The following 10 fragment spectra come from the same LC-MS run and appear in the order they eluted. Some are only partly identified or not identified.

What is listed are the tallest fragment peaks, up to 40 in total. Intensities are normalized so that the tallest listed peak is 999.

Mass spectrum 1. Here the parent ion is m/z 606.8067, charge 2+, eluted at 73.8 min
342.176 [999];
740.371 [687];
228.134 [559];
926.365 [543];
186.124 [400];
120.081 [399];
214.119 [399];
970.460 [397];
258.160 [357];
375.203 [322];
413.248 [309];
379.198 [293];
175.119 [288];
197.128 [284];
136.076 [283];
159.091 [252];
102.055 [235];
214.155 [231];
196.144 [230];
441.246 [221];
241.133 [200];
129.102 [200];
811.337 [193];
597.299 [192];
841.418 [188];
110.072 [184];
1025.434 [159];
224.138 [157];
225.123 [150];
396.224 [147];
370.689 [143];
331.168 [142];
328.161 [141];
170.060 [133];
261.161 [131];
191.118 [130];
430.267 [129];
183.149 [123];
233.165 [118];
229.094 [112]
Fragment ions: nothing assigned
ID: no confident match

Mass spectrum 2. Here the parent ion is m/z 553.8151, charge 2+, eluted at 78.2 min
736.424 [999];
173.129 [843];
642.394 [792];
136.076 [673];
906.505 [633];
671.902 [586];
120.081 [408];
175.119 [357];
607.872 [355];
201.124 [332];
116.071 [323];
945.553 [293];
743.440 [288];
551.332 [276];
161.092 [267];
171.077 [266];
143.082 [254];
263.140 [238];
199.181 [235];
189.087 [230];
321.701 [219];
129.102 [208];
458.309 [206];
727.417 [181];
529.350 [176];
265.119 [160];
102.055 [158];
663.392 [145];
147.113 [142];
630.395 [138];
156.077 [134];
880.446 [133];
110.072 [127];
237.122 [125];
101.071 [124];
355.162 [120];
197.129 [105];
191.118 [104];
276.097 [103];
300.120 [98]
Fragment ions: y1 (175.12), y6 (642.39), y6++ (321.70), y7 (743.44), y8 (906.51), b2 (201.12), a2 (173.13), Imm-Y (136.08)
ID: SIYTPASLVR (80%)

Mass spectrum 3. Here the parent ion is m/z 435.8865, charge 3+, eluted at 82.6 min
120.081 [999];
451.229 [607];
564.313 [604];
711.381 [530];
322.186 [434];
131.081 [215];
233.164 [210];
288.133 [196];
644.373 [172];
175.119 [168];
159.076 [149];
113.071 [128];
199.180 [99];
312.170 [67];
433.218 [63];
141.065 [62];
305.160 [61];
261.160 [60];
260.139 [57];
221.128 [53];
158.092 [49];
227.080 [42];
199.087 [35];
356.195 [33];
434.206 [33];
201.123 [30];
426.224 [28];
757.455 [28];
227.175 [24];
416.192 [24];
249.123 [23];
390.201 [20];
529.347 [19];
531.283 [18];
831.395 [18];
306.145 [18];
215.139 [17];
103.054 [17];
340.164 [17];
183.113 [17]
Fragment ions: nothing assigned
ID: not identified

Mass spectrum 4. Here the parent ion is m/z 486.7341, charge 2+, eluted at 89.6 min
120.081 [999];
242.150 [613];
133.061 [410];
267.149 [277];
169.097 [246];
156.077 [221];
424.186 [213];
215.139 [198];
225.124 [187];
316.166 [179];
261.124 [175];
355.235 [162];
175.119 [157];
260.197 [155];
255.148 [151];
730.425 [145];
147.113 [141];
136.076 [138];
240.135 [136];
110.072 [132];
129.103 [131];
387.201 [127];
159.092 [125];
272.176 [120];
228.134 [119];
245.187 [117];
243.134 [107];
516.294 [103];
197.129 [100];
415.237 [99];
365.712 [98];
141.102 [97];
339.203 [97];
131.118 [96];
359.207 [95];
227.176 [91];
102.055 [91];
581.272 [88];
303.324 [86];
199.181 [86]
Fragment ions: nothing assigned
ID: unidentified

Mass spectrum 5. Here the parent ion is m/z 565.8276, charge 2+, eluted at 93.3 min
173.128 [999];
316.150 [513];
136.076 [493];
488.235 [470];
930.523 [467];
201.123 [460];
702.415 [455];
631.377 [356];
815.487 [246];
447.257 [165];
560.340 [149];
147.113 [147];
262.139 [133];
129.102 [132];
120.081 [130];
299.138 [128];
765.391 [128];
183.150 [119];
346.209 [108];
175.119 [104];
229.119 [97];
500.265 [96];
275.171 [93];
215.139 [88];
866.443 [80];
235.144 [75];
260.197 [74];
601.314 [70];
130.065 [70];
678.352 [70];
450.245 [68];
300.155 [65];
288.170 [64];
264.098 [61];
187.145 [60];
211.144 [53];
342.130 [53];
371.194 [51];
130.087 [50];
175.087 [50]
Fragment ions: y1 (147.11), y7 (702.42), y9 (930.52), b2 (201.12), b3 (316.15), y1-H2O (129.10), y1-NH3 (130.09), a2 (173.13), IT-CO internal (187.15), IT internal (215.14), ID internal (229.12)
ID: SIDLGVAITNK (30%); else SDILGVAITNK (25%)
Two adjacent residues could be the other way round.

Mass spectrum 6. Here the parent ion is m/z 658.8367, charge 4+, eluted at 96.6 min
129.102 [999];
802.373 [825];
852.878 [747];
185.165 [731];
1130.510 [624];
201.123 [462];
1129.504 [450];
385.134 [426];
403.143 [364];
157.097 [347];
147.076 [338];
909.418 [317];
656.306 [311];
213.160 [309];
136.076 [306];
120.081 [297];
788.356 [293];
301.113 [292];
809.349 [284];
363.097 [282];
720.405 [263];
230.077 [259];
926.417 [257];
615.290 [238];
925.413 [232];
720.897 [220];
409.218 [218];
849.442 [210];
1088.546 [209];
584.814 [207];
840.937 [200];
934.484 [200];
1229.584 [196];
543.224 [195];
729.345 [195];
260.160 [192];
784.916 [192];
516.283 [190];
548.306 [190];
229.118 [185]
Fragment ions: nothing assigned
ID: none found

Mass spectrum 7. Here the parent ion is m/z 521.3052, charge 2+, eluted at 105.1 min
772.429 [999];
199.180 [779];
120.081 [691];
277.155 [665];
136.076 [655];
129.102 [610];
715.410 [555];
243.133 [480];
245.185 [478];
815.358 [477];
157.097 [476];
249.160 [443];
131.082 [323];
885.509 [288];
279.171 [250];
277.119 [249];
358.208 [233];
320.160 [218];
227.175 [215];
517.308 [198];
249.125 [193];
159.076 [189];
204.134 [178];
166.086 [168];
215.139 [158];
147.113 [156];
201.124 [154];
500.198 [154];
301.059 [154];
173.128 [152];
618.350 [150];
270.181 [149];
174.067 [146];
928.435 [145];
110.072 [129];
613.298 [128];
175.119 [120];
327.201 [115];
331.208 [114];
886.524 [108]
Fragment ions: nothing assigned
ID: unassigned

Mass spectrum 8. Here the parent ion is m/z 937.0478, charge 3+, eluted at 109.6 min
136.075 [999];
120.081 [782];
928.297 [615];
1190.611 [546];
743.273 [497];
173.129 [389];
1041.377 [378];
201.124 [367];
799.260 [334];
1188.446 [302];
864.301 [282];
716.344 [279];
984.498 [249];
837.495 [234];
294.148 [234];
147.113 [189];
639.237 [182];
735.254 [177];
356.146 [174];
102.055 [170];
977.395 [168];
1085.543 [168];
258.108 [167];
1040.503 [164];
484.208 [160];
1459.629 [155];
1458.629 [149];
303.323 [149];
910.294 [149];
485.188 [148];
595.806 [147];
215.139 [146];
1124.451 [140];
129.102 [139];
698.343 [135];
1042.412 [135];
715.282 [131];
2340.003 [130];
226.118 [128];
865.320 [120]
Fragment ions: y1 (147.11), y2 (294.15), y5 (639.24), y6 (799.26), y7 (928.30), y8 (1041.38), y9 (1188.45), b2 (201.12), b7 (716.34), b13 (1458.63), y1-H2O (129.10), y7-CH4SO (864.30), y7-H2O (910.29), y9-CH4SO (1124.45), b5-H2O (484.21), b7-H2O (698.34), a2 (173.13), LT internal (215.14), PEE internal (356.15), PEEE internal (485.19), PEEEEE internal (743.27), Imm-E (102.06), Imm-F (120.08), Imm-Y (136.08), b13 M+1 (1459.63)
ID: SLEGDLTPEEEEEYFIEC(cam)DDDM(ox)K (90%)

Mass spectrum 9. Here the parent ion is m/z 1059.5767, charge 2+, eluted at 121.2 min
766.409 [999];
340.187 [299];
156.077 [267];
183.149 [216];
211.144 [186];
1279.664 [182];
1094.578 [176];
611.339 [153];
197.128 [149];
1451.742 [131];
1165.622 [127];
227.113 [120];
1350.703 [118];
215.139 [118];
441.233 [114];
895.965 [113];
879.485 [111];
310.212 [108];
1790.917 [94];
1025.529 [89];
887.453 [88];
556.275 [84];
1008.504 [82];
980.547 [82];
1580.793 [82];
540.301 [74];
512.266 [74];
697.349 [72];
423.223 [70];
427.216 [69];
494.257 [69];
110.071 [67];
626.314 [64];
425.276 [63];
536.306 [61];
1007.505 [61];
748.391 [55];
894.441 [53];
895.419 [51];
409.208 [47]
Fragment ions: nothing assigned
ID: no reliable match

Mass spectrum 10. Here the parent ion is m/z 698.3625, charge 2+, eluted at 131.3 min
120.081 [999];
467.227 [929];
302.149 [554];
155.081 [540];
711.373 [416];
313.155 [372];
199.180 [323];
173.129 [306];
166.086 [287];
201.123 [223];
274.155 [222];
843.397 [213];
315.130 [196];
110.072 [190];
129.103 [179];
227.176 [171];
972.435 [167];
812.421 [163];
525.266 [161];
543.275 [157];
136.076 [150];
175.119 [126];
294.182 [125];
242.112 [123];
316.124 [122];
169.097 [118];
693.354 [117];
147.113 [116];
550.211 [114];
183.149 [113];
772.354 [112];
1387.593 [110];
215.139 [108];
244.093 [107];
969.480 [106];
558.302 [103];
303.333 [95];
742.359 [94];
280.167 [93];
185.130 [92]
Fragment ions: nothing assigned
ID: none found

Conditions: Enzyme: trypsin. Fragmentation was done with HCD.